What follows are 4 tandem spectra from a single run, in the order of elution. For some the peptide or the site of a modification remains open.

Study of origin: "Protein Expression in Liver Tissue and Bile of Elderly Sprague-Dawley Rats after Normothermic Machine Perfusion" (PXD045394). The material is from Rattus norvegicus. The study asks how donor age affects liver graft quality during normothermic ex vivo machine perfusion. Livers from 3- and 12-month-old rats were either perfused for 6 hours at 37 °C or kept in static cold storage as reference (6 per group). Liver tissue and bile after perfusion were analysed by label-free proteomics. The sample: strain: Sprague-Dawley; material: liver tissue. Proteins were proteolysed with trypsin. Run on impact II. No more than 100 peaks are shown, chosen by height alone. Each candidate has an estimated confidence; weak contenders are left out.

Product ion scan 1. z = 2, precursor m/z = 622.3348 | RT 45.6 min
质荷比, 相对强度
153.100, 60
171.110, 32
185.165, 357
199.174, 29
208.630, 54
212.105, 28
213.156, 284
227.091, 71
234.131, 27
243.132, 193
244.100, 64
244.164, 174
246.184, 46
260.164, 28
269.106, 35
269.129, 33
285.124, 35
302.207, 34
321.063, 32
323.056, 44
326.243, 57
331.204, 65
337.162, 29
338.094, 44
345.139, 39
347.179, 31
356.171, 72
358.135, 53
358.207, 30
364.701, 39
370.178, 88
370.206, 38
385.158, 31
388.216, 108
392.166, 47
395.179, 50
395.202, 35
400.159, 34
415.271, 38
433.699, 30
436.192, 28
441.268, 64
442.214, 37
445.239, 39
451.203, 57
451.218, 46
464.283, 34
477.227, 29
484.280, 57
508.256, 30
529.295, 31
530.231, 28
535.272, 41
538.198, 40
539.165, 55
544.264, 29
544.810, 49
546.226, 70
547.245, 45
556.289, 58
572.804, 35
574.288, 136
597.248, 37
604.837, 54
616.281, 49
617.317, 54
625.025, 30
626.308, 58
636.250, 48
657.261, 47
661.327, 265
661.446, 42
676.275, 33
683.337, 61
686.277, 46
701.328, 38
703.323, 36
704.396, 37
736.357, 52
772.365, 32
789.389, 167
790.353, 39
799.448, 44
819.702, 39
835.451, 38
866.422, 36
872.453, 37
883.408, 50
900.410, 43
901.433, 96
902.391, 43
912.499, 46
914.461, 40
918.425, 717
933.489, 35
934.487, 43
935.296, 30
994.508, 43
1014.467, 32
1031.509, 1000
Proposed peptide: LVLDHSFDGLK
Reliability: 0.65
Peaks accounted for: 185.165 a2, 213.156 b2, 326.243 b3, 441.268 b4, 451.203 y8-NH3²⁺, 900.410 y8-H2O, 918.425 y8, 1031.509 y9

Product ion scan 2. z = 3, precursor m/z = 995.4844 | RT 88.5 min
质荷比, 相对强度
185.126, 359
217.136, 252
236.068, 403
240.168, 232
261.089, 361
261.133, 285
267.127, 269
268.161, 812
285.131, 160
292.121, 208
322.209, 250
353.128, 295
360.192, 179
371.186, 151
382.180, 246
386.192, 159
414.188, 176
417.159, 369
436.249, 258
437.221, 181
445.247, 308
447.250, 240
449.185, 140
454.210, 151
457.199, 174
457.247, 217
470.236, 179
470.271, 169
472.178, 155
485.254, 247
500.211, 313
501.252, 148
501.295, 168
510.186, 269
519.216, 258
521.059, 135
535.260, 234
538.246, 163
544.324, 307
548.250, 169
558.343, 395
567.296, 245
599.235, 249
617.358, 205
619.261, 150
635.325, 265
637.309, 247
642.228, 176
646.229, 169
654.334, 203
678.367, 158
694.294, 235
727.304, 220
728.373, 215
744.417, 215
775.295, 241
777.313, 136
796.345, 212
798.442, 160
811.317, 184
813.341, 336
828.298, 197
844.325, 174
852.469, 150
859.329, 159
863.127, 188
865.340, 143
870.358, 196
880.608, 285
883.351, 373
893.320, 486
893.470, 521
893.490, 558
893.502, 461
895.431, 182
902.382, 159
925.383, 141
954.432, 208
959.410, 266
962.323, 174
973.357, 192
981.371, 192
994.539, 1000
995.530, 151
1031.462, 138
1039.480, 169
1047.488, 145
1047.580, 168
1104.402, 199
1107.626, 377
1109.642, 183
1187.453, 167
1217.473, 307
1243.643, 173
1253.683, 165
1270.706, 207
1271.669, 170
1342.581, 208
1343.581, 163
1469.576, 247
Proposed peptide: GPLMVNSNYYAMEMLYITPTHIQAAR
Reliability: 0.60
Peaks accounted for: 240.168 a3, 268.161 b3, 445.247 y4, 447.250 y8²⁺, 558.343 y5, 678.367 y6-NH3, 893.490 y8, 959.410 b9-NH3, 1107.626 y10, 1253.683 y11-NH3, 1270.706 y11

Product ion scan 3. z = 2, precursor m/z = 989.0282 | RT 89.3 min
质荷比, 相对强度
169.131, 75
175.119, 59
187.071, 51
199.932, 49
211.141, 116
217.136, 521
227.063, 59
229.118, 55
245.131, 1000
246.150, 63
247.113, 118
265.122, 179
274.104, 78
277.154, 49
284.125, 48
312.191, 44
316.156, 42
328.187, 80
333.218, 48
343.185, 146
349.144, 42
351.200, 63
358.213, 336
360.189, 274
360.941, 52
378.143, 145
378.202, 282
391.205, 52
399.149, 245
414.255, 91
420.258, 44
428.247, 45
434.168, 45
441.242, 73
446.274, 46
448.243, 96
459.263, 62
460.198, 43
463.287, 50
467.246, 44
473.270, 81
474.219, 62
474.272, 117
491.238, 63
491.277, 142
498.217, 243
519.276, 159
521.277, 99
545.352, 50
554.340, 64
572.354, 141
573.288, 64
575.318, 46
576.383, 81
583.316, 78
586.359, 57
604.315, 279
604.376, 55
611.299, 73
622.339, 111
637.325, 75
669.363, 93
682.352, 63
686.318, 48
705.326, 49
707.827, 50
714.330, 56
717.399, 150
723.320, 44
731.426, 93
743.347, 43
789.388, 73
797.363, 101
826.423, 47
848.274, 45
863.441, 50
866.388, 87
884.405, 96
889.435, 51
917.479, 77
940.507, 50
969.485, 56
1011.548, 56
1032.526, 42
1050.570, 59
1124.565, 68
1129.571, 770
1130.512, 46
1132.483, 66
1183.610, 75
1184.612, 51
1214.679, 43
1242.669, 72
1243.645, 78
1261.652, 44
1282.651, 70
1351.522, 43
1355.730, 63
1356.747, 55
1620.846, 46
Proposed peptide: MLIYTILPDGEVIADSVK
Reliability: 0.99
Share of listed intensity explained: 50%
Peaks accounted for: 217.136 a2, 245.131 b2, 274.104 int(ADS), 333.218 y3, 358.213 b3, 360.189 int(IYT-H2O), 378.202 int(IYT), 399.149 int(PDGE), 448.243 y4, 498.217 int(PDGEV), 519.276 y5, 521.277 b4, 604.315 b5-H2O, 611.299 int(PDGEVI), 622.339 b5, 669.363 y13-H2O²⁺, 717.399 b6-H2O, 731.426 y7, 917.479 y9, 1032.526 y10, 1129.571 y11, 1242.669 y12, 1355.730 y13

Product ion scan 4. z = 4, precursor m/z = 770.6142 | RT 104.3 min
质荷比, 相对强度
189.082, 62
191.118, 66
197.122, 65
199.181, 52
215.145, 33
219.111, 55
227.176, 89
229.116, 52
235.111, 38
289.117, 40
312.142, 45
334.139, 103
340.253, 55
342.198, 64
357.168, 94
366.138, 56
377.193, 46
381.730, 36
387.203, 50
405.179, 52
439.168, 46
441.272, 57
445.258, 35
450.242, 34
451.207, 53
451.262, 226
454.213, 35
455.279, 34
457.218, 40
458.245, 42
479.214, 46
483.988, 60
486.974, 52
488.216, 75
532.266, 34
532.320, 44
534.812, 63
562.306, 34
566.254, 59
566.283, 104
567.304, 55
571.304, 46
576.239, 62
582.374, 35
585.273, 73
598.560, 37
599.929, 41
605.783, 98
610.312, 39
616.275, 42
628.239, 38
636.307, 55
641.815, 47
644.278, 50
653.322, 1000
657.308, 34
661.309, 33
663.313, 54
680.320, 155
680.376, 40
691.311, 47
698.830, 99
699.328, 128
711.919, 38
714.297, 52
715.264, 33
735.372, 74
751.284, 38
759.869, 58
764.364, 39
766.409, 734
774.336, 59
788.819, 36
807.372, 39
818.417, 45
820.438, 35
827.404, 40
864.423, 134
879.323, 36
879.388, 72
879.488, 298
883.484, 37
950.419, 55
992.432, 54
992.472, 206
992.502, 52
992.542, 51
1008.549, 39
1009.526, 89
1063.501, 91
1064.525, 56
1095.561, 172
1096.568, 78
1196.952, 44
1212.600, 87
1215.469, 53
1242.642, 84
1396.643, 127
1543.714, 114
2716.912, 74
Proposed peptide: IDQLHQEQAFADFYMFSELLSDYIR
Reliability: 0.99
Share of listed intensity explained: 55%
Peaks accounted for: 191.118 int(AF-CO), 199.181 int(LL-CO), 219.111 int(AF), 227.176 int(LL), 229.116 b2, 334.139 int(FAD), 451.262 y3, 479.214 int(LSDY), 532.266 b9²⁺, 566.283 y4, 605.783 b10²⁺, 636.307 y5-NH3, 653.322 y5, 698.830 b12²⁺, 699.328 b12²⁺ isotope, 735.372 b6, 759.869 y12-H2O²⁺, 766.409 y6, 864.423 b7, 879.488 y7, 992.472 b8, 1008.549 y8, 1063.501 b9, 1095.561 y9, 1096.568 y9 isotope, 1242.642 y10, 1396.643 b12, 1543.714 b13